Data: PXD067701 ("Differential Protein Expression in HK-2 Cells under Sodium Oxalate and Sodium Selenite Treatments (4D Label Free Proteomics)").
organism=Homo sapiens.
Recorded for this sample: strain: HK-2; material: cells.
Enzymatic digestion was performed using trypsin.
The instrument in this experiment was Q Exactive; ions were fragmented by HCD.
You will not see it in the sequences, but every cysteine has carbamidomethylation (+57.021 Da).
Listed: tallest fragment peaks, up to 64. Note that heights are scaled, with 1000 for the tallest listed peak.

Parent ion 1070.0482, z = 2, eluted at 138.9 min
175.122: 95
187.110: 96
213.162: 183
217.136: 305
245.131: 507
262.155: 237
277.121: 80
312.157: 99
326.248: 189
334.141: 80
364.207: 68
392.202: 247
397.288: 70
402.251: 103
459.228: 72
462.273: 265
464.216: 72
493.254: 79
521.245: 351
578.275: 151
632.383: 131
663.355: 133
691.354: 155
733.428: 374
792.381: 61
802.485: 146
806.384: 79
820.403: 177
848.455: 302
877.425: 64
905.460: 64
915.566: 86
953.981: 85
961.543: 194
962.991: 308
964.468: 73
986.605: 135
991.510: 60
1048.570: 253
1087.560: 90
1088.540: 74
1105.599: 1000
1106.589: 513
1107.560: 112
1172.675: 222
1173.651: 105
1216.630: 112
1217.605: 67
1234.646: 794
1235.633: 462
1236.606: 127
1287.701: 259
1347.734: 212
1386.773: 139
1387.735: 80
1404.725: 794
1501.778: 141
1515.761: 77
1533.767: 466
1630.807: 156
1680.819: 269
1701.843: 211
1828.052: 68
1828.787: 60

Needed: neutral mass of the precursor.
(m/z − 1.00728) × 2 = 2138.082 Da.

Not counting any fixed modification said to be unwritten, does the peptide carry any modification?
No, none.

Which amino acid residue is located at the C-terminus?
R (arginine).

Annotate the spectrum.
175.122 is y1 +R, 262.155 is y2 +S, 462.273 is y4 +TV, 632.383 is y6 +GI, 733.428 is y7 +T, 848.455 is y8 +D, 961.543 is y9 +I, 1048.570 is y10 +S, 1105.599 is y11 +G, 1234.646 is y12 +E, 1347.734 is y13 +L, 1404.725 is y14 +G, 1533.767 is y15 +E, 1680.819 is y16 +F, 962.991 is y18²⁺ +PF, 312.157 is b3 +DVP, 459.228 is b4 +F, 245.131 is y2-NH3, 1087.560 is y11-H2O, 1088.540 is y11-NH3, 1216.630 is y12-H2O, 1217.605 is y12-NH3, 1387.735 is y14-NH3, 1515.761 is y15-H2O, 905.460 is y17-H2O²⁺, 953.981 is y18-H2O²⁺, 187.110 is a2, 277.121 is int. FE, 334.141 is int. FEG, 392.202 is int. PFF, 521.245 is int. PFFE, 691.354 is int. PFFEGL

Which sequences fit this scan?
DVPFFEGLEGSIDTGITVSR 99%

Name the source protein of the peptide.
A-kinase anchor protein 12 (AKAP12, Q02952), residues 1277 to 1296.

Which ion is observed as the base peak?
m/z 1105.599 is assigned as y11, that is, the last 11 residues (GSIDTGITVSR), charge 1+.